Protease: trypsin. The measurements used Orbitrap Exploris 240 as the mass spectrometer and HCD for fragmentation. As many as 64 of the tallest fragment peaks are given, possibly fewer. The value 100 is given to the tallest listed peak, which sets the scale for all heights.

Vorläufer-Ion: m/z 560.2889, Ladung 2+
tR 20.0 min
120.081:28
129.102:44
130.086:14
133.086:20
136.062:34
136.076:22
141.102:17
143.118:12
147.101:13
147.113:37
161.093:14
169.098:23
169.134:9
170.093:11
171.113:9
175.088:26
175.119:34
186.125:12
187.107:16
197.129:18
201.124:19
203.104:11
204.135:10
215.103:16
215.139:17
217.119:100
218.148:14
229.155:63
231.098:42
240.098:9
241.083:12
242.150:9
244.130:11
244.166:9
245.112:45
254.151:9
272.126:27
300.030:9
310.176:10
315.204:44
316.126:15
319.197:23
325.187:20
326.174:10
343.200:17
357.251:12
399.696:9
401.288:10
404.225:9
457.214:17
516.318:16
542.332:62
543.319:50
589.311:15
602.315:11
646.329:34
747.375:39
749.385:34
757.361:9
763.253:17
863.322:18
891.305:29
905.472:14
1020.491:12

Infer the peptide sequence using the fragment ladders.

With m/z 560.2889 and charge 2+, the precursor has a neutral mass of 1118.563 Da.

In the y series, reading runs from the C-terminus and begins at water plus a proton (19.018):
y1 147.113: +128.095 = K
y2 218.148: +71.035 = A
y3 315.204: +97.056 = P
y ion 602.315: +287.111 = tentatively T + W, order unknown
y ion 749.385: +147.070 = F
y ion 905.472: +156.087 = tentatively R, or G + V, order unknown
y ion 1020.491: +115.019 = D
Subtract the last y ion from the whole peptide (MH+): 99.08 = V

b series from the N-terminal end, starting value H+ (1.007):
b2 215.103: +214.096 = tentatively D + V, order unknown
b3 272.126: +57.023 = G

From b 272.126, y 749.385 and the neutral mass: 99.07 = V

These steps get as far as VDGVF(287.111 Da)PAK, leaving the gaps open.

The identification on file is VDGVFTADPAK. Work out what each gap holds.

287.111 Da is TAD, whose residues add up to 287.112.
Peptide mass: 1118.561 Da (calculated).

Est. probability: 99%
Identified fragments: 120.08 is F immonium; 129.10 is y1-H2O; 130.09 is y1-NH3; 147.11 is y1; 187.11 is a2; 201.12 is y2-NH3; 215.10 is b2; 218.15 is y2; 244.13 is a3; 272.13 is b3; 315.20 is y3; 602.32 is y6; 749.39 is y7; 905.47 is y9; 1020.49 is y10